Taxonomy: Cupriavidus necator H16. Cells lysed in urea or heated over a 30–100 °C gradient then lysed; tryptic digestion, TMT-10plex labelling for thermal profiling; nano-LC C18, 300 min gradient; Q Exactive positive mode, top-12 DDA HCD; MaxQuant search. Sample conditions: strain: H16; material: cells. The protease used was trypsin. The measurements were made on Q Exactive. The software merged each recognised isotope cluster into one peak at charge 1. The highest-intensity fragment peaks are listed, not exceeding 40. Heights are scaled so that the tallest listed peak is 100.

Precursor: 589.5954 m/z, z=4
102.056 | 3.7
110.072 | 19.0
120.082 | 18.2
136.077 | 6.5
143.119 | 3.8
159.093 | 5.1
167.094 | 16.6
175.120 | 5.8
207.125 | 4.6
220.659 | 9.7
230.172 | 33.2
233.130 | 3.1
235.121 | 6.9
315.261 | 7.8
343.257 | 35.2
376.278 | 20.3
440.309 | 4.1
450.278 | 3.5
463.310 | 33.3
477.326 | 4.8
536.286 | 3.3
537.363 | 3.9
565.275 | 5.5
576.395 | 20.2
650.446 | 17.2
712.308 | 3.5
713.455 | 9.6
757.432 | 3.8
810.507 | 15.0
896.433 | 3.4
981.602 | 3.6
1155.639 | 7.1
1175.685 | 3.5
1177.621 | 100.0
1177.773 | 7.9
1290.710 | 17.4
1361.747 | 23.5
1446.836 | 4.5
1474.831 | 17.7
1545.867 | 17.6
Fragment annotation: imm H (110.07), imm Y (136.08), PH-CO internal (207.13), whole tag (230.17), PH internal (235.12), a(1) (315.26), b(1) (343.26), y(1) (376.28), b(2) (440.31), y(2) (463.31), b(3) (537.36), y(3) (576.40), b(4) (650.45), PYAH[Carbamidomethyl]DA internal (712.31), y(4) (713.46), y(5) (810.51), b(7) (981.60), b(8) (1175.69), b(9) (1290.71), b(10) (1361.75), a(11) (1446.84), b(11) (1474.83), b(12) (1545.87)
Proposed sequence: [TMT6plex]-LPPLPYAH[Carbamidomethyl]DALAPHISK[TMT6plex]
Probability correct: 90%
Next best: none close
Modifications: a TMT 6/10/11-plex tag on the N-terminus, carbamidomethylation on H8 and a TMT 6/10/11-plex tag on K17; Elemental formula: C105[13C]8H177N25[15N]2O27; Mass error: +0.4 ppm; Protein: Superoxide dismutase (sodA, Q0KE13); Protein positions: 5-21; Protein's organism: Cupriavidus necator; Precursor neutral mass: 2354.352 Da; Order not shown by the fragments: P5-A7